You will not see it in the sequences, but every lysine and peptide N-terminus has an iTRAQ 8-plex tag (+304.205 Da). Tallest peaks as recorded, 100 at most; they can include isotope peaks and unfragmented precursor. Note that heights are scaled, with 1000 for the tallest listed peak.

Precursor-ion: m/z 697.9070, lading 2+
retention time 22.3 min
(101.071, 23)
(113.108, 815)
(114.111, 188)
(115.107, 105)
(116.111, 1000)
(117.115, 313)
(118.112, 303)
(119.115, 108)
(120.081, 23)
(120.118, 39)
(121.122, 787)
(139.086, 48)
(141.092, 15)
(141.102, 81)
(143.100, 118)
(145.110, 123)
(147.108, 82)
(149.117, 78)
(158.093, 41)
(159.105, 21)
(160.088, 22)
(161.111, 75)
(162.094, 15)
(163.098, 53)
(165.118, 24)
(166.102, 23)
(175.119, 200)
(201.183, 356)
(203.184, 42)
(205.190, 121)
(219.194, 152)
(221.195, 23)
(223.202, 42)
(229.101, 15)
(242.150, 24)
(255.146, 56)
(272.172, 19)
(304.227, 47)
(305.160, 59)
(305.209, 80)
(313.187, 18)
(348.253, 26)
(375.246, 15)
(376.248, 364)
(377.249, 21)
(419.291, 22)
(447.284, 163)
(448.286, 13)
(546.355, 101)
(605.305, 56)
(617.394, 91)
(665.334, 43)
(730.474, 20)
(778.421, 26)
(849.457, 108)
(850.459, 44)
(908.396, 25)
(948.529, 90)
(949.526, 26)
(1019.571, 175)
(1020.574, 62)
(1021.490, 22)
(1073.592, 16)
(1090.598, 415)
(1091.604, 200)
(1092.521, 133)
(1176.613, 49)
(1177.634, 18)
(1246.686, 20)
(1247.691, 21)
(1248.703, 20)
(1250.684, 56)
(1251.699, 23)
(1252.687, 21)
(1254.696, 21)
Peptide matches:
* AAVAIQSQFR [99%]
PTMs: only the fixed ones | Error: +0.7 ppm | Bond coverage: 6 of 9 | Precursor neutral mass: 1393.799 Da | Residues whose order the peaks leave open: Q6-F9
Annotation: [(175.119, "y(1)"), (665.334, "y(5)"), (778.421, "y(6)"), (849.457, "y(7)"), (948.529, "y(8)"), (1019.571, "y(9)"), (376.248, "b(1)"), (447.284, "b(2)"), (546.355, "b(3)"), (617.394, "b(4)"), (730.474, "b(5)"), (158.093, "y(1)-NH3"), (305.160, "y(2)-NH3"), (348.253, "a(1)"), (419.291, "a(2)"), (242.150, "internal-AVA"), (313.187, "internal-AIQ"), (101.071, "Q immonium"), (113.108, "reporter"), (114.111, "reporter"), (115.107, "reporter"), (116.111, "reporter"), (117.115, "reporter"), (118.112, "reporter"), (119.115, "reporter"), (120.118, "reporter"), (121.122, "reporter"), (377.249, "b(1) 13C"), (448.286, "b(2) 13C"), (850.459, "y(7) 13C"), (949.526, "y(8) 13C"), (1020.574, "y(9) 13C")]

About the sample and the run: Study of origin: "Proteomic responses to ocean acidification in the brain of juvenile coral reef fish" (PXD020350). Sampled organism(s): Acanthochromis polyacanthus. Conditions of this sample: material: whole brain; time: juvenile, 5 weeks old; extract: protein, tryptic peptides, SCX fractionated; mixed channels: control and elevated CO2 (short-term, long-term, inter-generational) for sensitive and tolerant parental phenotypes. Protease: trypsin. The instrument was Q Exactive HF.